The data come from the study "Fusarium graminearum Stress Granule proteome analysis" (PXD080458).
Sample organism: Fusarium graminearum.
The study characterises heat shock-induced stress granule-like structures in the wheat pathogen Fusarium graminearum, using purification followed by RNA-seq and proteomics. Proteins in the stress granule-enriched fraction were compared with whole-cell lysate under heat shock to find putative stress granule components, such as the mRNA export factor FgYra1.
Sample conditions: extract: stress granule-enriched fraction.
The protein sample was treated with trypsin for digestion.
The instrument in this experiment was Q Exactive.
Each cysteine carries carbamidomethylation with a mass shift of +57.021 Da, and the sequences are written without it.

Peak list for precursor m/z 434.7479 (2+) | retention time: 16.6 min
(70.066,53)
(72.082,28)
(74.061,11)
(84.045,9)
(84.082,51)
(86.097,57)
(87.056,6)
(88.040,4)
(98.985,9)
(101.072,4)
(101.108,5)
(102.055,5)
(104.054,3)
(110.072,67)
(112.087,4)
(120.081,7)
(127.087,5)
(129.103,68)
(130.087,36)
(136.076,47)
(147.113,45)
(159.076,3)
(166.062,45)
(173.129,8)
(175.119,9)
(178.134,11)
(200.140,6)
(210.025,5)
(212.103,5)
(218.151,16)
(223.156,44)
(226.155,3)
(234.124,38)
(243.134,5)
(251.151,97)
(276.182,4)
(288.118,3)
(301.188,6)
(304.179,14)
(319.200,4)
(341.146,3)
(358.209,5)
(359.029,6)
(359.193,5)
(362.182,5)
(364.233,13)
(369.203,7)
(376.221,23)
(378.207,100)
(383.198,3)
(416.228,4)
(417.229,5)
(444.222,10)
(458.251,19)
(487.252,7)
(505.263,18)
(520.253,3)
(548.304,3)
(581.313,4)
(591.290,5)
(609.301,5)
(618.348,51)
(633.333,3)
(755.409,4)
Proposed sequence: LHLEGTAK
Confidence: 0.99
Close rivals: n/a
PTMs: none; Mass error: -0.2 ppm; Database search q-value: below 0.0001; Protein match: NADPH--cytochrome P450 reductase (cprA, A0A4U9EIA7); Measured neutral mass: 867.481 Da; Residues whose order the peaks leave open: none
Peak assignments:
74.061,Imm-T
84.045,Imm-E-H2O
84.082,Imm-K-NH3
86.097,Imm-L/I
101.108,Imm-K
102.055,Imm-E
110.072,Imm-H
129.103,y1-H2O
130.087,y1-NH3
147.113,y1
159.076,int(GT)
200.140,y2-H2O
218.151,y2
223.156,a2
243.134,int(LE)
251.151,b2
288.118,int(EGT)
301.188,y3-H2O
319.200,y3
358.209,y4-H2O
359.193,y4-NH3
364.233,b3
369.203,y7-H2O²⁺
376.221,y4
378.207,y7²⁺
487.252,y5-H2O
505.263,y5
618.348,y6
633.333,b6-H2O
755.409,y7